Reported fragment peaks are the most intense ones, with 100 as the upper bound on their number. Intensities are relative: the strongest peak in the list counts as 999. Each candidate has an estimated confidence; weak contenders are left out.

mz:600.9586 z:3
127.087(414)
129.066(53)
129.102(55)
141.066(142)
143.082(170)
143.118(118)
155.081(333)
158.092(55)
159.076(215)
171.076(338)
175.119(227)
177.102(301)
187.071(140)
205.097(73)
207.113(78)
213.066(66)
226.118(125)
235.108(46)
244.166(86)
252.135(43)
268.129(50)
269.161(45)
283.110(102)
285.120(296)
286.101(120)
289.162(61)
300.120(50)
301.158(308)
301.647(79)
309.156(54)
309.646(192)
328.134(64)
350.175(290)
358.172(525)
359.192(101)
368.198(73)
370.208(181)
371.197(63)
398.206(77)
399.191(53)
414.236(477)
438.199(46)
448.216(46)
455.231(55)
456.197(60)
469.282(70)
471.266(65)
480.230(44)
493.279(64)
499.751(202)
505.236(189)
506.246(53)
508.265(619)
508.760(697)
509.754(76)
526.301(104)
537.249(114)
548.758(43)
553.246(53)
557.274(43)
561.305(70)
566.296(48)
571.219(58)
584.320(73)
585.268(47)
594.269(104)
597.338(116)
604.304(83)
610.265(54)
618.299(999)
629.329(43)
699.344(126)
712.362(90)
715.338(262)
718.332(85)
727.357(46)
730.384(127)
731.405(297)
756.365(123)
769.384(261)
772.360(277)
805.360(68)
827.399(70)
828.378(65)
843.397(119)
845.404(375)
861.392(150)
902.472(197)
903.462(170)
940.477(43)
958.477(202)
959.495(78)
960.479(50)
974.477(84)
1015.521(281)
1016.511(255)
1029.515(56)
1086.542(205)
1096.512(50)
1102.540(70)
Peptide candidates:
1) GPPGPM[Oxidation]GPPGLAGPPGESGR (prob. 65%)
2) GPPGPMGPPGLAGPP[Oxidation]GESGR (prob. 20%)
3) GPPGPMGPP[Oxidation]GLAGPPGESGR (prob. 10%)
From protein: Collagen alpha-1(I) chain (COL1A1, P02452)
Species: Homo sapiens
Precursor neutral mass: 1799.854 Da
What each peak is (first sequence):
- 127.087: a2
- 155.081: b2
- 158.092: y1-NH3
- 175.119: y1
- 252.135: b3
- 301.158: y3-H2O
- 301.647: y6++
- 309.156: b4
- 350.175: y7++
- 448.216: y4
- 505.236: y5
- 553.246: b6
- 585.268: y6-NH3
- 610.265: b7
- 699.344: y7
- 756.365: y8
- 827.399: y9
- 861.392: b10
- 940.477: y10
- 974.477: b11
- 1102.540: b13

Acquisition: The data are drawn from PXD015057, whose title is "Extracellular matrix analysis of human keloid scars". Source species: Homo sapiens. The sample: material: dermis (de-epithelialized skin); extract: 4 M guanidine hydrochloride (integral ECM fraction). The digestion used trypsin. MS used: Q Exactive.